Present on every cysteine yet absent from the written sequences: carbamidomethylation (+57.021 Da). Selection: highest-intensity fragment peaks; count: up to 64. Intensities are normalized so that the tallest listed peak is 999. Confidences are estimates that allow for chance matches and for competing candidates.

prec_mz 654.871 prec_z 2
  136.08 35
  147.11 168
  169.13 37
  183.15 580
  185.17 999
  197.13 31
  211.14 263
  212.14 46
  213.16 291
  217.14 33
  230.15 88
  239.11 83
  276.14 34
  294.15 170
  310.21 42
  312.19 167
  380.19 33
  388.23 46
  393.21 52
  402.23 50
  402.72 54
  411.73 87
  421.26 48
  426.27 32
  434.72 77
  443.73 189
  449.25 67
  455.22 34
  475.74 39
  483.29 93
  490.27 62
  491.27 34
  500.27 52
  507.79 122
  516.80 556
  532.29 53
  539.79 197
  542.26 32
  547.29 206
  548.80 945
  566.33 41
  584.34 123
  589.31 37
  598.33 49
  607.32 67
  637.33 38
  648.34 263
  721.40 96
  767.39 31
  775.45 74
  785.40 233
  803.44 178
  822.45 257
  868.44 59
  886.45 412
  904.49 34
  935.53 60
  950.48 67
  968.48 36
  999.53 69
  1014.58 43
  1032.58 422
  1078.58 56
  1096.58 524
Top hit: IVPITHTGPVM(+15.99)K [99%]
Monoisotopic mass: 1307.7271 Da; Bond coverage: 10 of 11; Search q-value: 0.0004; Order not fixed by the main ion series: P9-V10
Ion assignments:
  147.11 y(1)
  294.15 y(2)
  490.27 y(4)
  547.29 y(5)
  648.34 y(6)
  785.40 y(7)
  393.21 y(7)²⁺
  886.45 y(8)
  443.73 y(8)²⁺
  999.53 y(9)
  500.27 y(9)²⁺
  1096.58 y(10)
  548.80 y(10)²⁺
  598.33 y(11)²⁺
  213.16 b(2)
  310.21 b(3)
  230.15 y(2)-CH4SO
  276.14 y(2)-H2O
  426.27 y(4)-CH4SO
  483.29 y(5)-CH4SO
  584.34 y(6)-CH4SO
  721.40 y(7)-CH4SO
  767.39 y(7)-H2O
  822.45 y(8)-CH4SO
  868.44 y(8)-H2O
  411.73 y(8)-CH4SO²⁺
  434.72 y(8)-H2O²⁺
  935.53 y(9)-CH4SO
  491.27 y(9)-H2O²⁺
  1032.58 y(10)-CH4SO
  1078.58 y(10)-H2O
  516.80 y(10)-CH4SO²⁺
  539.79 y(10)-H2O²⁺
  566.33 y(11)-CH4SO²⁺
  185.17 a(2)
  169.13 internal VP-CO
  183.15 internal PI-CO
  197.13 internal VP
  211.14 internal PI
  239.11 internal TH
  312.19 internal PIT
  449.25 internal PITH
  607.32 internal PITHTG

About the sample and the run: Species: Bombyx mori. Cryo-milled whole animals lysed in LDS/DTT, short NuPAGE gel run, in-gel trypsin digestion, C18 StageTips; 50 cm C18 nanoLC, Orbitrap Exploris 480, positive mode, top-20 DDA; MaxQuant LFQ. Conditions of this sample: material: whole animal; time: egg, freshly laid (white); stage: egg. Proteolysis was carried out with trypsin. Run on Orbitrap Exploris 480, fragmented with HCD.